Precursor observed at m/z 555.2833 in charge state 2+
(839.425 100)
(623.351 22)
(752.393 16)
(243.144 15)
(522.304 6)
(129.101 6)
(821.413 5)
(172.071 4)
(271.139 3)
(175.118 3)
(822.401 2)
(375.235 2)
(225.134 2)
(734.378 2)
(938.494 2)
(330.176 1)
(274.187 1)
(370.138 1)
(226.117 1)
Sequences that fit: {"GGGVSETFTVR": 0.99}
Elemental formula: C47H76N14O17; Monoisotopic mass: 1108.5513 Da; Error: +0.7 ppm; Intensity explained: 94%; Backbone bonds with an ion: 8 of 10; Observed mass: 1108.552 Da; Stretches of unproven order: none
Peaks accounted for:
839.425 y7
623.351 y5
752.393 y6
243.144 a4
522.304 y4
821.413 y7-H2O
172.071 b3
271.139 b4
175.118 y1
822.401 y7-NH3
375.235 y3
734.378 y6-H2O
938.494 y8
274.187 y2

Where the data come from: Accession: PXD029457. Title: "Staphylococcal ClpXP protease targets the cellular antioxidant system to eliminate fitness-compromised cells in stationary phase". Sampled organism(s): Staphylococcus aureus. Enzyme: trypsin. The peptides were measured on Orbitrap Fusion Lumos.